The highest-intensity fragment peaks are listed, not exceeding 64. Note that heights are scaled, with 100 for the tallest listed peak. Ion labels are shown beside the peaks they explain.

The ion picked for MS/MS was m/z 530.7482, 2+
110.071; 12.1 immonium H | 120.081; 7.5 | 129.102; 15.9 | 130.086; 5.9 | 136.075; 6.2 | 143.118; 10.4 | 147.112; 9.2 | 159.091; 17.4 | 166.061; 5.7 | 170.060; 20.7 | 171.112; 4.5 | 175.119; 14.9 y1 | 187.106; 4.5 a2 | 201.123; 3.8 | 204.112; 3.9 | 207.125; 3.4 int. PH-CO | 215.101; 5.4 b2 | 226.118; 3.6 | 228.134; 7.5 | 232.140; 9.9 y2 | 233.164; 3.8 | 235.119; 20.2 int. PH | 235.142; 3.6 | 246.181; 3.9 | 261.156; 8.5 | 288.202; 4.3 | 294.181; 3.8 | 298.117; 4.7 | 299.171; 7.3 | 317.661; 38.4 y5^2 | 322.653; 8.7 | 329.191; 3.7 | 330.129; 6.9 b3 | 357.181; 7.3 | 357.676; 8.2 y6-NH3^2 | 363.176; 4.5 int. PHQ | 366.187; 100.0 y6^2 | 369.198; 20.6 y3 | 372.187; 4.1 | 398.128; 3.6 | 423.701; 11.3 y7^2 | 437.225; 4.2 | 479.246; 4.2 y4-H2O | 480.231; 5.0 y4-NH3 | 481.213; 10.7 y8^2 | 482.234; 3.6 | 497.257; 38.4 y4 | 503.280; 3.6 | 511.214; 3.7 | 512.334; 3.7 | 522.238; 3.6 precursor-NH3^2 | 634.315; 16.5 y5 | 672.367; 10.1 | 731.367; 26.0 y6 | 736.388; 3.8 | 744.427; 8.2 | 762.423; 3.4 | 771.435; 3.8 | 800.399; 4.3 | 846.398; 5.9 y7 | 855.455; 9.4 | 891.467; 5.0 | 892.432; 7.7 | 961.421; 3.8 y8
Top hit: VDDPHQHGR (prob. 99%)
Mods: none
Molecular formula: C43H65N17O15
Mass error: -2.6 ppm
From protein: Cartilage acidic protein 1 (CRTAC1, Q9NQ79)
Position in protein: 285-293
Protein's organism: Homo sapiens
Precursor neutral mass: 1059.482 Da

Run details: Species: Homo sapiens. Fragmented by HCD.